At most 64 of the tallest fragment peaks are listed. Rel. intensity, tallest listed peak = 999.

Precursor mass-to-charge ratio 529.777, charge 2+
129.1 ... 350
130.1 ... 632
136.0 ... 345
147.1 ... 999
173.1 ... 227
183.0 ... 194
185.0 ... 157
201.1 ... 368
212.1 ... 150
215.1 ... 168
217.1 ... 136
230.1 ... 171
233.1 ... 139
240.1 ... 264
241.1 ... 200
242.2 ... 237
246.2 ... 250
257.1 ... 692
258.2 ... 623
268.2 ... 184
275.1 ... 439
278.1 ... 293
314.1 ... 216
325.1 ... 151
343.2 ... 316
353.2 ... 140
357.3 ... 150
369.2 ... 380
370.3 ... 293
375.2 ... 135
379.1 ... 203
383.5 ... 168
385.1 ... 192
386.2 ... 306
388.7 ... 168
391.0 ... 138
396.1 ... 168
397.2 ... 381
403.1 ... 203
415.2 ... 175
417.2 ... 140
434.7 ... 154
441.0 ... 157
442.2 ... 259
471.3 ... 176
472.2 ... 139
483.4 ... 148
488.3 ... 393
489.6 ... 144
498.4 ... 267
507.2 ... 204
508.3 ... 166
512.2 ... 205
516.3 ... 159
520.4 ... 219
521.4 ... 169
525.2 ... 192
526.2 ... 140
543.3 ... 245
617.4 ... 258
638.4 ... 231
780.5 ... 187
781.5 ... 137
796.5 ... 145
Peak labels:
147.1 → y1
275.1 → y2
403.1 → y3
516.3 → y4
201.1 → b2
314.1 → b3
415.2 → b4
543.3 → b5
129.1 → y1-H2O
257.1 → y2-H2O
385.1 → y3-H2O
183.0 → b2-H2O
397.2 → b4-H2O
525.2 → b5-H2O
638.4 → b6-H2O
173.1 → a2
First choice: EAITQLQQQ
ID confidence: firm, 99%
PTMs: none | Calculated monoisotopic mass: 1057.5404 Da | Bond coverage: 7 of 8 | Protein match: Peptidase S74 domain-containing protein (Ccel_1515, B8I241) | Protein positions: 859-867 | Protein's organism: Ruminiclostridium cellulolyticum | Neutral mass: 1057.539 Da | Specificity: one end was not made by the enzyme

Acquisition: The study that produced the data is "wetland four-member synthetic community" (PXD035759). Sample conditions: organism: Ruminiclostridium cellulolyticum + Desulfovibrio vulgaris + Methanospirillum hungatei + Methanosaeta concilii; strain: H10 + Hildenborough + JF-1 + GP6; material: cells (quad-culture cell pellet); medium: modified VM medium with 10 g/L cellulose. Digestion protease: trypsin. Spectra from LTQ Orbitrap Elite, fragmentation method HCD. Expect fragment mass errors of up to 0.5 m/z.